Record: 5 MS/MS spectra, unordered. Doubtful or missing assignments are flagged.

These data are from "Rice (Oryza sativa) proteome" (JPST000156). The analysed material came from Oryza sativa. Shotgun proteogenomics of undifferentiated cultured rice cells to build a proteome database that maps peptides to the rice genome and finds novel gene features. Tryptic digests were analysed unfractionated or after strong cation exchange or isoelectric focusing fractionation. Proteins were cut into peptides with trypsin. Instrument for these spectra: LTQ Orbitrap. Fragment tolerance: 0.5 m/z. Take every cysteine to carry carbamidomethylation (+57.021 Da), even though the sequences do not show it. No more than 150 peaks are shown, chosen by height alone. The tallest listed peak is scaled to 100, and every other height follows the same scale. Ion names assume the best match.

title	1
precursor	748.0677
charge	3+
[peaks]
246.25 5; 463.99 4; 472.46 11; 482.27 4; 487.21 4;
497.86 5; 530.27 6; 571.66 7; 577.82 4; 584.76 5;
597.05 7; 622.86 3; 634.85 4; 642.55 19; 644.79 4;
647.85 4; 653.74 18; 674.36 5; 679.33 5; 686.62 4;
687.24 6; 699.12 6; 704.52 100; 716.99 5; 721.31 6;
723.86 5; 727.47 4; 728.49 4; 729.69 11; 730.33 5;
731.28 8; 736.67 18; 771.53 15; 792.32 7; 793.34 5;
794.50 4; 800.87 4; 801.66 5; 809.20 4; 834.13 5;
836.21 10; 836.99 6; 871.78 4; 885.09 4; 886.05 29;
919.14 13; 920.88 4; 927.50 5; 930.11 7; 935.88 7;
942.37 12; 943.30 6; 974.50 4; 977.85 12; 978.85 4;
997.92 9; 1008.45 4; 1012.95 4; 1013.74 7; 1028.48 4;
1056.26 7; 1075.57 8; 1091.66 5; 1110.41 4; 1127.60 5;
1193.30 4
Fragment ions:
y4 472.46
y6 642.55
y17 3+ 653.74
b19 3+ 704.52
b13 2+ 736.67
y7 771.53
b15 2+ 836.21
b16 2+ 886.05
b17 2+ 942.37
b8 974.50
b18 2+ 977.85
b19 2+ 1056.26
b9 1075.57
Peptide candidates:
#1 VSPNYHLYTPAEVEAVIARL 98%
Cleavages seen: 10 of 19 | Source protein: Proteasome subunit alpha type-5 (PAE1, Q9LSU1) | Taxon: Oryza sativa

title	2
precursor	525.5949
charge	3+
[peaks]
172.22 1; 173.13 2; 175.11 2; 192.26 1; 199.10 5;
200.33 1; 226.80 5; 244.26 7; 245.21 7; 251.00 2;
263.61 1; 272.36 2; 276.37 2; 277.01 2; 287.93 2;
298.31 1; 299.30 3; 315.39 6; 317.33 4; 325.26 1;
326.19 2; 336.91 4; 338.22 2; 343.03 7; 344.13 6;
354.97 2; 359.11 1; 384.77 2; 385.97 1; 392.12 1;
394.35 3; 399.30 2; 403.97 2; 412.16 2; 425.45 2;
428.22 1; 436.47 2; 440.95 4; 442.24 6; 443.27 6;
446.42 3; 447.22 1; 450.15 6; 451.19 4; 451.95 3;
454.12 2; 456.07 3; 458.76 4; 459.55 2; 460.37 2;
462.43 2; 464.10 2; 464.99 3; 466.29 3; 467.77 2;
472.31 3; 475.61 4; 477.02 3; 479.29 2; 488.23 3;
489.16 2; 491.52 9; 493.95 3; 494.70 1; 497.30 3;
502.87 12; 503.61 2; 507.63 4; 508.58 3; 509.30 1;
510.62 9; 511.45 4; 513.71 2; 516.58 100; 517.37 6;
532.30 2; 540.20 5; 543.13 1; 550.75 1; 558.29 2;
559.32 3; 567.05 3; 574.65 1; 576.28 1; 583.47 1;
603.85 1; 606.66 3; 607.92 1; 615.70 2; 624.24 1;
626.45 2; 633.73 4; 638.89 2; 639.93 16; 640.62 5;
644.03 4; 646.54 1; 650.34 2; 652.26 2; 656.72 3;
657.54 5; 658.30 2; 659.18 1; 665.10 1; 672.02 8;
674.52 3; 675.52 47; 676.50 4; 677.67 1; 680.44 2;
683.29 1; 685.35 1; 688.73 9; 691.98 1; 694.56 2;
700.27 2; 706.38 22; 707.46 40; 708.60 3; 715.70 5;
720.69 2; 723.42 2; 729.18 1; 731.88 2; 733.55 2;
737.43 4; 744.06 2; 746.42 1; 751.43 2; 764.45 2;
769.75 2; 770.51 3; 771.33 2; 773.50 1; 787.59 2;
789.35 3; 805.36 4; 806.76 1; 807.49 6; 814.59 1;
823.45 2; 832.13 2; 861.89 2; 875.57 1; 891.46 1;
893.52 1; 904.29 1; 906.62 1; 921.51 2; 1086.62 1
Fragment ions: no assignments
Peptide candidates: no peptide assigned

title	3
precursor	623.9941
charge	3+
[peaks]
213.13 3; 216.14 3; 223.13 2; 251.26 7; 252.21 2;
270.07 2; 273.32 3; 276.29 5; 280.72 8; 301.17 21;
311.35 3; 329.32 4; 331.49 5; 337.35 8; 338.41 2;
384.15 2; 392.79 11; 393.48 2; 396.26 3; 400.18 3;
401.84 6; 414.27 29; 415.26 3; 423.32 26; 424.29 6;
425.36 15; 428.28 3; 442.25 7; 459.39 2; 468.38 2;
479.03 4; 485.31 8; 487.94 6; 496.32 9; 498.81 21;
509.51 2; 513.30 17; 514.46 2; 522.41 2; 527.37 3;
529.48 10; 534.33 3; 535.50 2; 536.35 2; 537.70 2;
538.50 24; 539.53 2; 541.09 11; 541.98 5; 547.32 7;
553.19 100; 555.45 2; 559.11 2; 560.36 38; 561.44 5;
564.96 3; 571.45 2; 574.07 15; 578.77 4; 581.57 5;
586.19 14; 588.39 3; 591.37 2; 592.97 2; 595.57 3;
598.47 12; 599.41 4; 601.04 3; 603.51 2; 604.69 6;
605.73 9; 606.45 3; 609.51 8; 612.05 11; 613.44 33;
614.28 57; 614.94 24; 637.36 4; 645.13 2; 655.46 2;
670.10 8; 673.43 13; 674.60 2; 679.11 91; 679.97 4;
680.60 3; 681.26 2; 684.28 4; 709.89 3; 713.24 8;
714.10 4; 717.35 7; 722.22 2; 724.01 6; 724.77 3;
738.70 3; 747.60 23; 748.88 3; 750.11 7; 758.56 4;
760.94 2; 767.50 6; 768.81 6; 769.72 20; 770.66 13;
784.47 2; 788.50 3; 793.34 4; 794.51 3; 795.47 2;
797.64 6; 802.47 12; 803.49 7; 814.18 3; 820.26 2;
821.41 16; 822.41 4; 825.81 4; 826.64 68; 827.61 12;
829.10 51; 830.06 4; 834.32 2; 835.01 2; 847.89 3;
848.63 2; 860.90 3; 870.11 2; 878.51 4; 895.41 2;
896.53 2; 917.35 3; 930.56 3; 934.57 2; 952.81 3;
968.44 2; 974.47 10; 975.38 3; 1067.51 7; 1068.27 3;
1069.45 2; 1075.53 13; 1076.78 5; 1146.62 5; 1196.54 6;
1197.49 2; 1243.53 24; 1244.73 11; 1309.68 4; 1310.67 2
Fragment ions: no assignments
Peptide candidates: no confident match

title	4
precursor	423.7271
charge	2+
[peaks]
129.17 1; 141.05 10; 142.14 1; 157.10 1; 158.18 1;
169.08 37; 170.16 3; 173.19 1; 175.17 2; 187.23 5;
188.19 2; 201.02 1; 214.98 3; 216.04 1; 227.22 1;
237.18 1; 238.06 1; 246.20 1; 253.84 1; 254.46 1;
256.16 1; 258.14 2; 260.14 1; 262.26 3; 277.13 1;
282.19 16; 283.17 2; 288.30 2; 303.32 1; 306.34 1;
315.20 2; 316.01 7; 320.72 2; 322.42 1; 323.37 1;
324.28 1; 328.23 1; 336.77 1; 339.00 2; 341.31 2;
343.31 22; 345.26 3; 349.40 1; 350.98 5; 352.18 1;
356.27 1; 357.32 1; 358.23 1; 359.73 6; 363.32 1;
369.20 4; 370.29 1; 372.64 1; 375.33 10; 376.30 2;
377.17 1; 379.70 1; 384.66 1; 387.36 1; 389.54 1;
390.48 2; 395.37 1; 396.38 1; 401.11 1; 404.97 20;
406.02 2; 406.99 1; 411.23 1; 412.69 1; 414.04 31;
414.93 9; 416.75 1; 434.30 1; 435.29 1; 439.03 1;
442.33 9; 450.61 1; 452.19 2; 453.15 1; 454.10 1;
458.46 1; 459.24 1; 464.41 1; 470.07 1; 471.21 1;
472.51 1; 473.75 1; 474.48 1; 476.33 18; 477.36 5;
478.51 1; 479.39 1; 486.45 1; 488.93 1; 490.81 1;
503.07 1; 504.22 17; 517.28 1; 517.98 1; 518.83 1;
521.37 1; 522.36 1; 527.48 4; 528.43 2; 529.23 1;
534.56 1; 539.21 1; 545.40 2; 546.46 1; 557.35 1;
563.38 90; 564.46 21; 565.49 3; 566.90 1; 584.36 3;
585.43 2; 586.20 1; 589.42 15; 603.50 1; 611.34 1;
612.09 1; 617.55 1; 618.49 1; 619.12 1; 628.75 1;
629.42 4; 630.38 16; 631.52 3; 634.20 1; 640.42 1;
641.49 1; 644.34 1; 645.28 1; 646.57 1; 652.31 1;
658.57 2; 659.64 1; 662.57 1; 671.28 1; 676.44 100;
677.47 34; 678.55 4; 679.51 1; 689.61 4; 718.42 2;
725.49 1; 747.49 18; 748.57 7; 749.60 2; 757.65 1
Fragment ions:
y1 175.17
y3 343.31
y6 2+ 359.73
y4 442.33
a5 476.33
b5 504.22
y5 589.42
Peptide candidates:
#1 GAEFVPAR 60%
#2 other 40%

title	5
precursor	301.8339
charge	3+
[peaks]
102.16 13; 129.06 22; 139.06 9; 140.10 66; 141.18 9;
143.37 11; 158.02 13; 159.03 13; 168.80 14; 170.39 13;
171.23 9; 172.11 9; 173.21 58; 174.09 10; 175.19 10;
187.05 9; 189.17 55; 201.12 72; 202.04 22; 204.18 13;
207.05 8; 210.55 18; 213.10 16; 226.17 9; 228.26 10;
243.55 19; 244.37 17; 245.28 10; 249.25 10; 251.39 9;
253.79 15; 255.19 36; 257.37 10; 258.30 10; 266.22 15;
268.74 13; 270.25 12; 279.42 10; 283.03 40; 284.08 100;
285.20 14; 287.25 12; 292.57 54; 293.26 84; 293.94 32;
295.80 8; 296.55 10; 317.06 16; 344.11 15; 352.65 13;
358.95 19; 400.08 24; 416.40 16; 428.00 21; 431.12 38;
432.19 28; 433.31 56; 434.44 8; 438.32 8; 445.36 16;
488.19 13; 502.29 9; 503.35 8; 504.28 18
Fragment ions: no assignments
Peptide candidates: unassigned